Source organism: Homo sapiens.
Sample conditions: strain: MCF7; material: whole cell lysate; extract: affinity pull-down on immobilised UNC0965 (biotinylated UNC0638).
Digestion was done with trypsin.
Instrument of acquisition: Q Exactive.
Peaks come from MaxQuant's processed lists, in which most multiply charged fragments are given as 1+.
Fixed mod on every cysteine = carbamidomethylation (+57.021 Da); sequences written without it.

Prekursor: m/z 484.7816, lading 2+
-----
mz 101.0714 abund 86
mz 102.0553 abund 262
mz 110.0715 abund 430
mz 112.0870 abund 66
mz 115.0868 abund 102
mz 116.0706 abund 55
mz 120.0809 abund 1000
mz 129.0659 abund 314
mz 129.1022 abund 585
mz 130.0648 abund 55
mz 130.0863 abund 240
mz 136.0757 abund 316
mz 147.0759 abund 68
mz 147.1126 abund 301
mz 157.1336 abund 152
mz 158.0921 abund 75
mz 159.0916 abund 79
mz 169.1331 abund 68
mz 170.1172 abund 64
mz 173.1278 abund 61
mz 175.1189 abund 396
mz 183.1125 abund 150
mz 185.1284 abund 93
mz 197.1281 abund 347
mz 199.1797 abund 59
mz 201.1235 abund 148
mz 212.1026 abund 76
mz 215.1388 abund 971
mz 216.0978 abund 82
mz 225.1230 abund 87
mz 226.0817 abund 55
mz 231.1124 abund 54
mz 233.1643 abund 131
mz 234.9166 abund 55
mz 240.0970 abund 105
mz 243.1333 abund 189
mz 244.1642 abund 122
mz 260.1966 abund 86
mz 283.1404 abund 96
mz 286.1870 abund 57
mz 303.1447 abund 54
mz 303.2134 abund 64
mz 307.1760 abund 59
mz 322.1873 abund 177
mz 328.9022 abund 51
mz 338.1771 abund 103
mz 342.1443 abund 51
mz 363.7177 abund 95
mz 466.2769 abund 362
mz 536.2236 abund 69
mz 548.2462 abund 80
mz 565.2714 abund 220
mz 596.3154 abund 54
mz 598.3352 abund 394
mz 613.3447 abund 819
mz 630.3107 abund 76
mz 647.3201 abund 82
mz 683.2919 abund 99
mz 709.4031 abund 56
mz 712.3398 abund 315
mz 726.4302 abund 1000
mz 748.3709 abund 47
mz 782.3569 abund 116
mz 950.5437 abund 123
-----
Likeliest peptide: EILFYRK (98%)
Theoretical neutral mass: 967.5491 Da | Error: -0.5 ppm | Source protein: SWI/SNF-related matrix-associated actin-dependent regulator of chromatin subfamily A member 5 (SMARCA5, O60264) | Precursor neutral mass: 967.549 Da
Peak annotations: 147.1126 y1 | 303.2134 y2 | 466.2769 y3 | 613.3447 y4 | 307.1760 y4 2+ | 726.4302 y5 | 363.7177 y5 2+ | 243.1333 b2 | 129.1022 y1-H2O | 130.0863 y1-NH3 | 286.1870 y2-NH3 | 596.3154 y4-NH3 | 709.4031 y5-NH3 | 225.1230 b2-H2O | 102.0553 a1 | 215.1388 a2 | 112.0870 imm. R-NH3 | 120.0809 imm. F | 136.0757 imm. Y